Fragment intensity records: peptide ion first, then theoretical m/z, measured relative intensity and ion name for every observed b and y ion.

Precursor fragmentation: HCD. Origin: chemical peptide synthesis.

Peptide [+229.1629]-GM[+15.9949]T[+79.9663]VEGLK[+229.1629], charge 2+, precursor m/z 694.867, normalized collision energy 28
287.192;0.07 <b1>
376.276;0.51 <y1>
434.227;0.18 <b2>
489.360;0.08 <y2>
546.381;0.67 <y3>
615.241;0.21 <b3>
675.424;0.63 <y4>
774.492;1.00 <y5>
843.352;0.22 <b5>
1013.458;0.09 <b7>

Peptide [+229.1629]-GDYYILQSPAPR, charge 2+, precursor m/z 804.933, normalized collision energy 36
175.119;0.19 <y1>
272.172;0.19 <y2>
287.192;0.13 <b1>
343.209;0.02 <y3>
402.219;1.00 <b2>
440.262;0.25 <y4>
441.264;0.06 <y8++>
527.294;0.23 <y5>
565.282;0.31 <b3>
655.352;0.15 <y6>
728.345;0.71 <b4>
768.436;0.31 <y7>
841.429;0.79 <b5>
881.520;0.25 <y8>
954.513;0.48 <b6>
1044.584;0.27 <y9>
1082.572;0.42 <b7>
1169.604;0.33 <b8>
1207.647;0.73 <y10>
1322.674;0.11 <y11>
1337.694;0.13 <b10>
1434.747;0.10 <b11>

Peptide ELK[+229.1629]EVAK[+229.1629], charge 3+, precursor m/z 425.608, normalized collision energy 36
243.134;0.03 <b2>
300.700;0.01 <b3++>
376.276;0.53 <y1>
447.313;1.00 <y2>
516.845;0.22 <y5++>
546.381;0.15 <y3>
600.392;0.15 <b3>
675.424;0.07 <y4>
729.434;0.10 <b4>

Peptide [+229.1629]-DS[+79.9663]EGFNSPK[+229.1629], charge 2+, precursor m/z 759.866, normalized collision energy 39
345.197;0.64 <b1>
376.276;0.39 <y1>
473.328;1.00 <y2>
512.195;0.04 <b2>
560.361;0.24 <y3>
641.238;0.02 <b3>
674.403;0.15 <y4>
698.260;0.03 <b4>
821.472;0.08 <y5>
878.493;0.17 <y6>
959.371;0.03 <b6>
1007.536;0.06 <y7>

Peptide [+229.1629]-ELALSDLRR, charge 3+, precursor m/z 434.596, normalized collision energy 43
166.114;0.04 <y2++>
175.119;0.65 <y1>
222.656;1.00 <y3++>
280.169;0.02 <y4++>
323.685;0.02 <y5++>
331.220;0.20 <y2>
359.213;0.69 <b1>
380.227;0.02 <y6++>
415.746;0.04 <y7++>
444.304;0.20 <y3>
472.297;0.67 <b2>
543.334;0.52 <b3>
559.331;0.01 <y4>
646.363;0.02 <y5>
656.418;0.06 <b4>
743.450;0.03 <b5>
858.477;0.07 <b6>

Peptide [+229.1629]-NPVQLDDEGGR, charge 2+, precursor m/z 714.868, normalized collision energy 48
175.119;0.59 <y1>
232.140;0.08 <y2>
289.162;0.65 <y3>
344.213;1.00 <b1>
418.204;0.66 <y4>
441.266;0.22 <b2>
533.231;0.27 <y5>
540.334;0.16 <b3>
648.258;0.04 <y6>
668.393;0.07 <b4>
761.342;0.03 <y7>
889.401;0.02 <y8>
988.469;0.01 <y9>
1085.522;0.03 <y10>

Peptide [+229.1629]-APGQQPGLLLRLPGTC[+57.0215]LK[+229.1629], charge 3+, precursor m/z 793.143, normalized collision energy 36
301.207;0.67 <b1>
376.276;0.17 <y1>
452.760;0.08 <y6++>
489.360;0.04 <y2>
583.340;0.08 <b4>
649.390;0.04 <y3>
680.917;0.12 <b11++>
711.399;0.25 <b5>
807.460;0.04 <y5>
834.016;0.38 <y13++>
865.473;0.04 <b7>
898.045;0.08 <y14++>
904.512;0.38 <y6>
962.074;0.04 <y15++>
978.557;0.04 <b8>
990.585;0.08 <y16++>
1017.596;0.12 <y7>
1039.111;1.00 <y17++>
1667.024;0.04 <y13>